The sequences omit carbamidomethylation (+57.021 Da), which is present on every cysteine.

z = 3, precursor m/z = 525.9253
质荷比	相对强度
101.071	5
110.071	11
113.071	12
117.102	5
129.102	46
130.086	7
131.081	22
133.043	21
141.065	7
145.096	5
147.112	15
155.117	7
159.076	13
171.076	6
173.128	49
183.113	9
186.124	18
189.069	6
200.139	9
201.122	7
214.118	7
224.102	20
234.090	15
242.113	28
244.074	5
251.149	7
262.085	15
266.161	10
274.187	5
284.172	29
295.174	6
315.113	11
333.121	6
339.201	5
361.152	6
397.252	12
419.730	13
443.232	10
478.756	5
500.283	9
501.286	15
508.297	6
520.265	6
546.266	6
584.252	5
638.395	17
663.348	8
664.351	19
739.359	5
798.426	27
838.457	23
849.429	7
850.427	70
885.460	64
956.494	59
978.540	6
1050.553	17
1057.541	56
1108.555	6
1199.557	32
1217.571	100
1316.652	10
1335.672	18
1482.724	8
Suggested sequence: GTTVCTASCLQLHK
Reliability: almost certain, 99%
Alternative assignments: none
PTMs: only the fixed ones; Precursor mass error: -0.3 ppm; Bond coverage: 10 of 13; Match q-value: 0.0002; Neutral mass: 1574.754 Da; Residues the ladder does not order: G1-T2, T3-V4, L10-Q11
Peak identities: 101.071 (Q immonium), 110.071 (H immonium), 129.102 (y1-18), 130.086 (y1-17), 131.081 (a2), 133.043 (C(cam) immonium), 141.065 (b2-18), 147.112 (y1), 159.076 (b2), 173.128 (int(TV-28)), 183.113 (int(TV-18)), 201.122 (int(TV)), 234.090 (int(CT-28)), 242.113 (b3-18), 244.074 (int(CT-18)), 251.149 (int(LH)), 262.085 (int(CT)), 266.161 (y2-18), 284.172 (y2), 315.113 (int(CTA-18)), 333.121 (int(CTA)), 361.152 (int(TVC)), 397.252 (y3), 443.232 (y7^2), 478.756 (y8^2), 520.265 (y9-18^2), 638.395 (y5), 798.426 (y6), 885.460 (y7), 956.494 (y8), 1057.541 (y9), 1199.557 (y10-18), 1217.571 (y10)

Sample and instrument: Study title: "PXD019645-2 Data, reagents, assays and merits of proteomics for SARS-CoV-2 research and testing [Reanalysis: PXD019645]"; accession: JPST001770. Cleavage enzyme: trypsin. Acquired on Orbitrap Fusion Lumos.